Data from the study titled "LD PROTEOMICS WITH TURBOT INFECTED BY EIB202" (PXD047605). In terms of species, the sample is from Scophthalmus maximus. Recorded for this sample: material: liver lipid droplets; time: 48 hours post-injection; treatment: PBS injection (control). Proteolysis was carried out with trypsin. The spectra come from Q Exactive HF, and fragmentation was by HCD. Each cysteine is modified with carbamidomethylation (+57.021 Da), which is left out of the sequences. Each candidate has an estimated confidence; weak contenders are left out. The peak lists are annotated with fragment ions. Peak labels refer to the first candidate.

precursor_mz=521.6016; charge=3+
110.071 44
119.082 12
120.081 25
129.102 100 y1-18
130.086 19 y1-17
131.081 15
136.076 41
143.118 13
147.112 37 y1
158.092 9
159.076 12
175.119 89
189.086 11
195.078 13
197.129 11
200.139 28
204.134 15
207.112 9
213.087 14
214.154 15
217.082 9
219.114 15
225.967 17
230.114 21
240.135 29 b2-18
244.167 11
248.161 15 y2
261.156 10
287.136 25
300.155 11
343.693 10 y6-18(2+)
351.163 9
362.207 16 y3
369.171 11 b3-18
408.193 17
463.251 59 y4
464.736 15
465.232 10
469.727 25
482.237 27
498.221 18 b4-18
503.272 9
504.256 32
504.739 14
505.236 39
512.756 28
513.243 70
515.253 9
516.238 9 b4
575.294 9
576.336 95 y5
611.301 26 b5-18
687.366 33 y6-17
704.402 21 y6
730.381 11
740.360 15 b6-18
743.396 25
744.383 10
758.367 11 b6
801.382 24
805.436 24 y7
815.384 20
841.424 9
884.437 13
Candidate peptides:
* EKEELETQLTNTK (near certain)
Modified residues: none; Elemental formula: C65H111N17O27; Precursor mass error: -0.4 ppm; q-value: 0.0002; Residues whose order the peaks leave open: E1-E4, L5-E6